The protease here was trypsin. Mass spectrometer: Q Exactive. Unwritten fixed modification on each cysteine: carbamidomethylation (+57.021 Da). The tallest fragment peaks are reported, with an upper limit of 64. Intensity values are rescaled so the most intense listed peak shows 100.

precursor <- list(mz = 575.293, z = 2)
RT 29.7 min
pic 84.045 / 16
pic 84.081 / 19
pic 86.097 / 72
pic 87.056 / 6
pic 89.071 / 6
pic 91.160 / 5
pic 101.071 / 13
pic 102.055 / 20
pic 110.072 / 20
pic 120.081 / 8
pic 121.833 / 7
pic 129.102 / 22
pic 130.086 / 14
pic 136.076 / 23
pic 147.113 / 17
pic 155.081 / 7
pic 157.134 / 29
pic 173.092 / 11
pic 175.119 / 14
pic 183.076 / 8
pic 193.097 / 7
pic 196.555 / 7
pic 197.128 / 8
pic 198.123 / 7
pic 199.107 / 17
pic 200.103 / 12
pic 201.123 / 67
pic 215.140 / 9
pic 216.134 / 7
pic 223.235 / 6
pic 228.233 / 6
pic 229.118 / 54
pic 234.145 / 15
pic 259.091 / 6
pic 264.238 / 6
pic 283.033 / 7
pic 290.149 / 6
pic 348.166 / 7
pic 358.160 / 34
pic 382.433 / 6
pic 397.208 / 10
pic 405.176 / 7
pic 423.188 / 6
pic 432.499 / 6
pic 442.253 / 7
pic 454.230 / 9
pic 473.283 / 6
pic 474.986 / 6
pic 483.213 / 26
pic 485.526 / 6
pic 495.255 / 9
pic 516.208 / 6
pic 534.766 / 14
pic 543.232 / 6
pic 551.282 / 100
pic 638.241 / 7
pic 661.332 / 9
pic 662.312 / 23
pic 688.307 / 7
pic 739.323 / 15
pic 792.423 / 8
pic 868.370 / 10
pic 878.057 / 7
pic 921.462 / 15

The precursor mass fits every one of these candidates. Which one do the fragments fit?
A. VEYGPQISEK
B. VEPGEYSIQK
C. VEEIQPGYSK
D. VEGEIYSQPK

Candidate C: VEEIQPGYSK. Matching b and y ions: 3 for A, 3 for B, 9 for C and 3 for D.

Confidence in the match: very strong, 99%
Fragment assignments:
84.045 imm. E-H2O
84.081 imm. K-NH3
86.097 imm. L/I
101.071 imm. Q
102.055 imm. E
129.102 y1-H2O+
130.086 y1-NH3+
136.076 imm. Y
147.113 y1+
155.081 int PG
201.123 a2+
216.134 y2-H2O+
229.118 b2+
234.145 y2+
259.091 int EE
358.160 b3+
397.208 y3+
405.176 int PGYS
454.230 y4+
551.282 y5+
661.332 y6-H2O+
662.312 y6-NH3+
792.423 y7+
921.462 y8+